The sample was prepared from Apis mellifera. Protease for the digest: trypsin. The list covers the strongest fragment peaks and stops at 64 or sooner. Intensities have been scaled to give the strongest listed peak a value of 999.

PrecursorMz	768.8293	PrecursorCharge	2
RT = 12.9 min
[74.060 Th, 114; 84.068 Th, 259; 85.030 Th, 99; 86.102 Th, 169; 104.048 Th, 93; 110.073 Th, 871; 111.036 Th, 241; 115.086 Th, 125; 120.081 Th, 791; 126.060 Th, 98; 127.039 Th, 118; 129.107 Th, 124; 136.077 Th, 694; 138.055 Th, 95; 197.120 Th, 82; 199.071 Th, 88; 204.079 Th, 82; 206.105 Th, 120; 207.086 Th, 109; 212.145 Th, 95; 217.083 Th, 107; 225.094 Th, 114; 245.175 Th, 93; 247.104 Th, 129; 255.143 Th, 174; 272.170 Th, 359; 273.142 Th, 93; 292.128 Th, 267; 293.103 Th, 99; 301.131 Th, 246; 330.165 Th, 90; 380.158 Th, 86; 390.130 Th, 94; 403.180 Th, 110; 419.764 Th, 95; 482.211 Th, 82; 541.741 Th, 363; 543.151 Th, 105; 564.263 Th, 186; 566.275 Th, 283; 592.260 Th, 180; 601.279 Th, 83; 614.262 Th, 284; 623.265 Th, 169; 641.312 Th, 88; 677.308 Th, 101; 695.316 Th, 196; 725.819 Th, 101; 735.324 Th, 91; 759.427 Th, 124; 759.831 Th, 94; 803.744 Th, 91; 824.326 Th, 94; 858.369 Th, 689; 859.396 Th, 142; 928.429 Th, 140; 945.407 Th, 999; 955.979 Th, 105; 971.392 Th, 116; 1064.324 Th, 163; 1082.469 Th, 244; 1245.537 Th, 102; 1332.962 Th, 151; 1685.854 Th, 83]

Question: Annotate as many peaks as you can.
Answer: [(272.170, "y2"), (566.275, "y4"), (695.316, "y5"), (858.369, "y6"), (945.407, "y7"), (1082.469, "y8"), (541.741, "y8 2+"), (1245.537, "y9"), (623.265, "y9 2+"), (292.128, "b3"), (592.260, "b5"), (971.392, "b8"), (255.143, "y2-NH3"), (677.308, "y5-H2O"), (614.262, "y9-H2O 2+"), (824.326, "b7-H2O"), (564.263, "a5"), (759.831, "prec-H2O 2+"), (207.086, "internal-HS-H2O"), (225.094, "internal-HS"), (301.131, "internal-YH"), (110.073, "H immonium"), (120.081, "F immonium"), (136.077, "Y immonium")]

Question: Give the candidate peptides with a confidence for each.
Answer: SGFYHSYEYMPR, near certain

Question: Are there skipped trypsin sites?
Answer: No site was missed.

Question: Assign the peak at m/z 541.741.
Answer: Ion: y8 2+. m/z: 541.741. Corresponds to the last 8 residues (HSYEYMPR), charge 2+.

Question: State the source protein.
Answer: 4-aminobutyrate aminotransferase, mitochondrial isoform X2 (412177, A0A7M7R9N0), residues 353 to 364.

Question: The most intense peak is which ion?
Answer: The ion observed at m/z 945.407 is y7. It represents the last 7 residues (SYEYMPR), charge 1+.